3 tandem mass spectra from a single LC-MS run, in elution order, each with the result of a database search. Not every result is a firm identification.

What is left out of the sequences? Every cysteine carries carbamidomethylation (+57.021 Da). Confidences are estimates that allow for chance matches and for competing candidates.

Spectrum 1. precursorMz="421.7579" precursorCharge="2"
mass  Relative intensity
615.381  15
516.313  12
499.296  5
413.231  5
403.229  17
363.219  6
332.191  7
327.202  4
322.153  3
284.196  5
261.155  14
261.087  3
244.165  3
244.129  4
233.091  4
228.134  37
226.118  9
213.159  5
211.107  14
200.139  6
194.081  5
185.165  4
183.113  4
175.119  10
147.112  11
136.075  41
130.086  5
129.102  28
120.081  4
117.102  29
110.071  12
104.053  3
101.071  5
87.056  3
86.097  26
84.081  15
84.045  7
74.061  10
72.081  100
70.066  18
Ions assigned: {"147.112": "y1+ +K", "261.155": "y2+ +N", "332.191": "y3+ +A", "403.229": "y4+ +A", "516.313": "y5+ +I", "615.381": "y6+ +V", "228.134": "b2+ +VQ", "327.202": "b3+ +V", "129.102": "y1-H2O+", "130.086": "y1-NH3+", "244.129": "y2-NH3+", "211.107": "b2-NH3+", "200.139": "a2+", "185.165": "internal VI-CO", "213.159": "internal VI", "284.196": "internal VIA", "72.081": "imm V", "84.045": "imm Q-NH3", "84.081": "imm K-NH3", "86.097": "imm L/I", "87.056": "imm N", "101.071": "imm Q"}
Leading candidate: VQVIAANK - 95%
Mods: none
Mass error: -1.1 ppm
Stretches of unproven order: V1-Q2

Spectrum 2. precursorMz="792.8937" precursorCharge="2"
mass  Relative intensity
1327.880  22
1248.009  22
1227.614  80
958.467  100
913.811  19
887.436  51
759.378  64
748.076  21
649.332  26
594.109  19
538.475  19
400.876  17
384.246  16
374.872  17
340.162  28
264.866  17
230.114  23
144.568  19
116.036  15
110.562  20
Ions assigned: nothing assigned
Leading candidate: unassigned

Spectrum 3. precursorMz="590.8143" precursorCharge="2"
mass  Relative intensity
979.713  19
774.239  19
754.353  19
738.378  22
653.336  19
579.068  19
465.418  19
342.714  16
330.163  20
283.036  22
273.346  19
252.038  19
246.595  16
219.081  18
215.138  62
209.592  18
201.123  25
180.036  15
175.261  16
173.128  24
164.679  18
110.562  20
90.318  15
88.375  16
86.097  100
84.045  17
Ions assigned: {"738.378": "y6+", "201.123": "b2+ +LS", "330.163": "b3+ +E", "173.128": "a2+", "84.045": "imm E-H2O", "86.097": "imm L/I"}
Leading candidate: LSELESSFLR - 55%

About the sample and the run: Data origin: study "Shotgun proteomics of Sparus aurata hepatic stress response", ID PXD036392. organism=Sparus aurata. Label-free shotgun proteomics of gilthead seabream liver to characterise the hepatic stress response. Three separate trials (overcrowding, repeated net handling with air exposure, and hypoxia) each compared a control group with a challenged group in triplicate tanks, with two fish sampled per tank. Digestion was done with trypsin. The instrument used was Q Exactive.